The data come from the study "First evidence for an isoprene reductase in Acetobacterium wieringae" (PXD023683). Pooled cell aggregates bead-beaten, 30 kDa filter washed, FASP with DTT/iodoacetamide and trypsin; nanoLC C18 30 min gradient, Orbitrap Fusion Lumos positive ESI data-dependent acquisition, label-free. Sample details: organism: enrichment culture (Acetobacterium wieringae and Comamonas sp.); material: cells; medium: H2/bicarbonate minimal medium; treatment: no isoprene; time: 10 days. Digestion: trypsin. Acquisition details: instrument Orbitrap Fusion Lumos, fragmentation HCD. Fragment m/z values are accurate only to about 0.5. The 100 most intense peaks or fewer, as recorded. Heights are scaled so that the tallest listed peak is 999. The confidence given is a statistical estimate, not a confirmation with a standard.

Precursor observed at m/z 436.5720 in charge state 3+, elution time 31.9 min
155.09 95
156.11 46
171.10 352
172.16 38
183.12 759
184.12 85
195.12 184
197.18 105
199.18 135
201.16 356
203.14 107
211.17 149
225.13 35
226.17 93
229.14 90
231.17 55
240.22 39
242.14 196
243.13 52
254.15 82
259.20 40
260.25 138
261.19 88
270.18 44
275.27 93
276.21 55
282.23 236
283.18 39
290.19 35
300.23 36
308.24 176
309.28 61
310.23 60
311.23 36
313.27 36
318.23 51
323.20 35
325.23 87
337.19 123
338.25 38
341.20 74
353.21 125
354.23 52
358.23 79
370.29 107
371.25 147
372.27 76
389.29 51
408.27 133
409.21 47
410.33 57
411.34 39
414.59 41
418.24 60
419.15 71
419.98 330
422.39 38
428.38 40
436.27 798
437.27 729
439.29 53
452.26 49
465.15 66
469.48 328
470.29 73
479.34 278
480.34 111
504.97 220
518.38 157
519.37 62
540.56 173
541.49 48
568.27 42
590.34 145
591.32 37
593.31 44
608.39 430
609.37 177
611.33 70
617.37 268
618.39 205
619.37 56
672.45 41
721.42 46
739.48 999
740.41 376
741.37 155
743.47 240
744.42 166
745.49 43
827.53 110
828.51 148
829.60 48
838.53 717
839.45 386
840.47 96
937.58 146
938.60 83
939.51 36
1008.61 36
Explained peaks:
a2	201.16
b2-H2O	211.17
b2	229.14
y2	275.27
b3-H2O	282.23
b3	300.23
y9³⁺	337.19
b4-H2O	353.21
y6²⁺	370.29
b4	371.25
y7²⁺	419.98
y3	422.39
b5-H2O	452.26
y8²⁺	469.48
y4	479.34
y4 iso1	480.34
y9²⁺	504.97
y10²⁺	540.56
y5	608.39
y5 iso1	609.37
y6	739.48
y6 iso1	740.41
y7	838.53
y7 iso1	839.45
y8	937.58
y8 iso1	938.60
y9	1008.61
Putative IDs:
1) EVAAVVMEGFKK | firm
Theoretical neutral mass: 1306.6955 Da
Error: -1.0 ppm
Backbone bonds with an ion: 9 of 11
Neutral mass: 1306.694 Da